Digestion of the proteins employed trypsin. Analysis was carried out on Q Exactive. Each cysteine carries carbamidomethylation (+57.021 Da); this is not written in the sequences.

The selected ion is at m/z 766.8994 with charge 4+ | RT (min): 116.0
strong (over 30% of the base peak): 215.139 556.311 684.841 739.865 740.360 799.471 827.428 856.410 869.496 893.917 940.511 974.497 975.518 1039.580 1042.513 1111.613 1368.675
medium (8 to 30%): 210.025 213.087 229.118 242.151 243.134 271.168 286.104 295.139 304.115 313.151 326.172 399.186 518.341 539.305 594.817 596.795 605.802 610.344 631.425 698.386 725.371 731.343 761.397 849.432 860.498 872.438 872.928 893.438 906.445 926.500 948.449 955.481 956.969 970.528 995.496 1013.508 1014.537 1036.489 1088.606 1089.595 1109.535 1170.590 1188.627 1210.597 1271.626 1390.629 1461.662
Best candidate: IAGSQLQELVITDSIQPTQSVMDAHNIR (prob. 99%)
Modified residues: none
Monoisotopic mass: 3063.5659 Da
Precursor mass error: +0.8 ppm
Explained intensity: 46%
Backbone bonds with an ion: 15 of 27
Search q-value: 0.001
Neutral mass: 3063.568 Da
Identified fragments:
215.14  internal IT
242.15  b3
243.13  internal EL
286.10  internal TDS-H2O
304.12  internal TDS
539.31  y4
610.34  y5
684.84  y12++
698.39  b7
725.37  y6
739.87  y13-H2O++
740.36  y13-NH3++
827.43  b8
856.41  y7
906.45  y16++
940.51  b9
948.45  y17-NH3++
955.48  y8
956.97  y17++
1013.51  y18++
1039.58  b10
1042.51  y9
1271.63  y11
1368.68  y12